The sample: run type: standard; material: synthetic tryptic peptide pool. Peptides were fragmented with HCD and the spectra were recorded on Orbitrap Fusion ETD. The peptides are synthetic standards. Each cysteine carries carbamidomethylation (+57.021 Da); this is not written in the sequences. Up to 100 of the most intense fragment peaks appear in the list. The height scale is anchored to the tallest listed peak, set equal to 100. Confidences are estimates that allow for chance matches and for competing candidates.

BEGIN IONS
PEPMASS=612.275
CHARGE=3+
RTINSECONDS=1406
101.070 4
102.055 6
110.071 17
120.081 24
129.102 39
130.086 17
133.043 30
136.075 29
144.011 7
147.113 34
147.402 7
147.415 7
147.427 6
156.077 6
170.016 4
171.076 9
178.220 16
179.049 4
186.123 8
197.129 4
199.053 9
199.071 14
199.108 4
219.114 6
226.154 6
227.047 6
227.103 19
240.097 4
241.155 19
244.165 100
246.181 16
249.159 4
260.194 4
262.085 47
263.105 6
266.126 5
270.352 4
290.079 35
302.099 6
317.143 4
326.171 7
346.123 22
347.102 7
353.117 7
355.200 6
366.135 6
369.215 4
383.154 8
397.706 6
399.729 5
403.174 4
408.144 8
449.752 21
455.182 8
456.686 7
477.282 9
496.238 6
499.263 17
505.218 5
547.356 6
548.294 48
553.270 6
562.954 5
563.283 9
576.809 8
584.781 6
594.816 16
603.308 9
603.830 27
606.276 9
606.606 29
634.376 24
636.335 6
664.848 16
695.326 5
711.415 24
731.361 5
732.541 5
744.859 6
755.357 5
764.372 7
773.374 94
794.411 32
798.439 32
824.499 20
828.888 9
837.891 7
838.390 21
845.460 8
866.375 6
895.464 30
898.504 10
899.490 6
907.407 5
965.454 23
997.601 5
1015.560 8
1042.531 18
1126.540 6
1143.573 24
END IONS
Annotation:
102.055 → E immonium
120.081 → F immonium
129.102 → y1-H2O
130.086 → y1-NH3
133.043 → a1
147.113 → y1
246.181 → y2
262.085 → a2
290.079 → b2
347.102 → b3
397.706 → y7^2+
403.174 → internal-GCGK
547.356 → y5
563.283 → y10-H2O^2+
606.276 → prec-H2O^3+
606.606 → prec-NH3^3+
634.376 → y6
636.335 → y11^2+
664.848 → y12^2+
744.859 → y13^2+
764.372 → y14-H2O^2+
773.374 → y14^2+
794.411 → y7
828.888 → y15-H2O^2+
837.891 → y15^2+
895.464 → y8
1042.531 → y9
1126.540 → y10-NH3
1143.573 → y10
Best hit: CEGCGKTFTCSSTLVK
Probability: 99%
Theoretical neutral mass: 1833.8059 Da
Explained intensity: 43%